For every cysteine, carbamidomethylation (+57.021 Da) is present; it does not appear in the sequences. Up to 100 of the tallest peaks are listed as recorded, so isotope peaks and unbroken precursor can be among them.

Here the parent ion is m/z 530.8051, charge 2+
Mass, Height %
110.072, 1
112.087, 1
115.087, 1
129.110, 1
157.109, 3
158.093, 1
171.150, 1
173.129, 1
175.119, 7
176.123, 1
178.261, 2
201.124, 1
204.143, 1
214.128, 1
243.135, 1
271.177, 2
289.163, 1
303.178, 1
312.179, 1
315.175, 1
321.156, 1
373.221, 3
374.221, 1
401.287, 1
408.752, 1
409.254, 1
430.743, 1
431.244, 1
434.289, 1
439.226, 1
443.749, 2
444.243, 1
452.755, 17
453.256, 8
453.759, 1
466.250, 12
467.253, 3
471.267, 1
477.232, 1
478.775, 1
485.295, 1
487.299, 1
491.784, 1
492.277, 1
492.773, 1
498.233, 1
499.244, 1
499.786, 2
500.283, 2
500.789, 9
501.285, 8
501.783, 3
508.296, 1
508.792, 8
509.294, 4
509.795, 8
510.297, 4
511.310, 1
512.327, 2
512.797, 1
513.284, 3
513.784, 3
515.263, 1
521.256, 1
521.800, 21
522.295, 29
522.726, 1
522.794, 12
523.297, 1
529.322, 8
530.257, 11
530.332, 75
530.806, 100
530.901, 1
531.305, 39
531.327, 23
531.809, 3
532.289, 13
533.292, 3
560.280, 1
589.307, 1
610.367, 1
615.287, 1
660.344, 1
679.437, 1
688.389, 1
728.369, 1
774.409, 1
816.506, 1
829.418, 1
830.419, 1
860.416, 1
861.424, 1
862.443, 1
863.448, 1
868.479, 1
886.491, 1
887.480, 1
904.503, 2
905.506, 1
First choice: RIFDRPTR
Probability: 45%
Competing matches: anything else, probability 55%
Neutral mass: 1059.596 Da
Annotation: 112.087 = immonium R-NH3; 157.109 = y(1)-H2O; 158.093 = y(1)-NH3; 175.119 = y(1); 176.123 = y(1)+i; 373.221 = y(3); 374.221 = y(3)+i; 443.749 = b(7)^2; 444.243 = y(7)-NH3^2; 452.755 = y(7)^2; 453.256 = y(7)^2+i; 453.759 = y(7)^2+2i; 511.310 = y(4)-H2O; 515.263 = b(4)-NH3; 521.800 = precursor-H2O^2; 522.295 = precursor-NH3^2; 522.794 = precursor-NH3^2+i; 523.297 = precursor-NH3^2+2i; 530.806 = precursor^2; 531.305 = precursor^2+i; 531.809 = precursor^2+2i; 532.289 = internal-IFDR; 533.292 = internal-IFDR+i; 688.389 = b(5); 868.479 = b(7)-H2O; 886.491 = b(7); 887.480 = y(7)-NH3; 904.503 = y(7); 905.506 = y(7)+i

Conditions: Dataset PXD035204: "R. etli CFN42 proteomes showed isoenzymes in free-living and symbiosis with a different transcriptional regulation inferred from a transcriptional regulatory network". Taxonomy: Rhizobium etli CFN 42. Conditions of this sample: strain: CFN42; material: free-living cells; setting: free-living culture; time: 6 h growth; medium: minimal medium with ammonium chloride and succinate. Proteolytic enzyme: trypsin. Spectra were recorded on LTQ using HCD fragmentation.